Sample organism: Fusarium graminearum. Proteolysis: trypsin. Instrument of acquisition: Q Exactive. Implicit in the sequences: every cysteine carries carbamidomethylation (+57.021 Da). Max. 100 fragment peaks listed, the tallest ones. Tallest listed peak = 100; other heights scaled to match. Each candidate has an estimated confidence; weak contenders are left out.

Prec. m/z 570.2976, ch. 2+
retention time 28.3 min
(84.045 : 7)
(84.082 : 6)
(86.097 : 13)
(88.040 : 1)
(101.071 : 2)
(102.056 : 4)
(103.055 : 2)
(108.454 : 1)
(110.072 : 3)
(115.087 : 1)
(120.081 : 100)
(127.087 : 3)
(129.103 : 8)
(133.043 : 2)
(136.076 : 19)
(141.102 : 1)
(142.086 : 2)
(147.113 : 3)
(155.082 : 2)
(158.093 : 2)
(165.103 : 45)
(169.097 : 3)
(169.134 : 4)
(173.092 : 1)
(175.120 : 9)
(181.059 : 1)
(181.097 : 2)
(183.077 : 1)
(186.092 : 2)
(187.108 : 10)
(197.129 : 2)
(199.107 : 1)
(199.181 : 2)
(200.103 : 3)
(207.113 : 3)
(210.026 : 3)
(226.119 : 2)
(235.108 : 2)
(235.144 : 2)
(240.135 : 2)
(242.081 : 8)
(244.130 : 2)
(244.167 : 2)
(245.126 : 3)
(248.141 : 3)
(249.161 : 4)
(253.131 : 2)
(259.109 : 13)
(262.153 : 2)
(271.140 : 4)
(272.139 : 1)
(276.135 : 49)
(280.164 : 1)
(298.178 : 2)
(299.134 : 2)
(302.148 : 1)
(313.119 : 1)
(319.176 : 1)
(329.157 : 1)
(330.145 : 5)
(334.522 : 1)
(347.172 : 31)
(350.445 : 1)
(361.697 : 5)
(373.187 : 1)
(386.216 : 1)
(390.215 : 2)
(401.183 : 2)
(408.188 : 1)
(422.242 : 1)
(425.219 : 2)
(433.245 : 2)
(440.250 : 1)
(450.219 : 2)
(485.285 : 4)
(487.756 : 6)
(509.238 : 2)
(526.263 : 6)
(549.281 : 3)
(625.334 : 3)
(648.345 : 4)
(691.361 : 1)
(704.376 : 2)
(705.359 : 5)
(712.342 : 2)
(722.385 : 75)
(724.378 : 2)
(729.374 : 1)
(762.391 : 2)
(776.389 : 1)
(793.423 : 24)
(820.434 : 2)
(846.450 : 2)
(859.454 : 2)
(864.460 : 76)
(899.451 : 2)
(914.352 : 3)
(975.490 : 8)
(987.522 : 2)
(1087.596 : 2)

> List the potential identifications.
FQAAPVTYSR - 0.99

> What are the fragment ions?
84.05 = imm Q-NH3, 101.07 = imm Q, 120.08 = imm F, 136.08 = imm Y, 141.10 = AP-CO internal, 158.09 = y1-NH3+, 169.10 = AP internal, 169.13 = PV-CO internal, 175.12 = y1+, 197.13 = PV internal, 200.10 = QA internal, 240.14 = AAP internal, 245.13 = y2-NH3+, 248.14 = a2+, 259.11 = b2-NH3+, 262.15 = y2+, 271.14 = QAA internal, 276.14 = b2+, 280.16 = PVT-H2O internal, 298.18 = PVT internal, 319.18 = a3+, 330.15 = b3-NH3+, 347.17 = b3+, 361.70 = y6++, 401.18 = b4-NH3+, 408.19 = y3-NH3+, 425.22 = y3+, 487.76 = y9-H2O++, 509.24 = y4-NH3+, 526.26 = y4+, 625.33 = y5+, 704.38 = y6-H2O+, 705.36 = y6-NH3+, 722.39 = y6+, 776.39 = y7-NH3+, 793.42 = y7+, 846.45 = y8-H2O+, 864.46 = y8+, 975.49 = y9-NH3+

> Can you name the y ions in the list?
y1, y2, y3, y4, y5, y6, y7 and y8.